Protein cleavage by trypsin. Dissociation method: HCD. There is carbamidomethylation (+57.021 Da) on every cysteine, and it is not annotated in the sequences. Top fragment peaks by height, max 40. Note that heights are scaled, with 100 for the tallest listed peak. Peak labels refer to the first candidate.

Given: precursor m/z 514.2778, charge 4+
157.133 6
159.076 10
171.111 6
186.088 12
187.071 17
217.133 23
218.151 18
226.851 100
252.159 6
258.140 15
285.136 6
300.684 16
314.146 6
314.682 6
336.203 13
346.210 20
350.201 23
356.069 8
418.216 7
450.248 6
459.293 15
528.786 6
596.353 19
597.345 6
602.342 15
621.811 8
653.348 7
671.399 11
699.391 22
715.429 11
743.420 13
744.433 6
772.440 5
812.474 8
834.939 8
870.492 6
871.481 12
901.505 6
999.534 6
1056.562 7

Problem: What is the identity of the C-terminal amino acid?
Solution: Lysine, i.e. K.

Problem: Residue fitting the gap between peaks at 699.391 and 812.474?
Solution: Gap of 113.083 observed, consistent with residue mass 113.084 for leucine or isoleucine (L/I).

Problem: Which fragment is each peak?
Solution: 159.076: int. GE-CO | 171.111: int. IG | 186.088: int. GQ | 187.071: int. GE | 217.133: a2 | 218.151: y2 | 258.140: b4^2+ | 285.136: int. FH | 314.146: int. GQQ | 314.682: b5^2+ | 346.210: y4 | 350.201: b6^2+ | 459.293: y5 | 528.786: y10^2+ | 596.353: y6 | 621.811: y12^2+ | 671.399: a6 | 699.391: b6 | 743.420: y7 | 812.474: b7 | 871.481: y8 | 999.534: y9 | 1056.562: y10

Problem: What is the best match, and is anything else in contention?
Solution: PFNRIAIGEGQQFHLGAAK
Conf.: very strong
Lower-ranked matches: nothing close

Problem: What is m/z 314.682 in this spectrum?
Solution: m/z 314.682 is due to b5^2+, that is, the first 5 residues (PFNRI), charge 2+.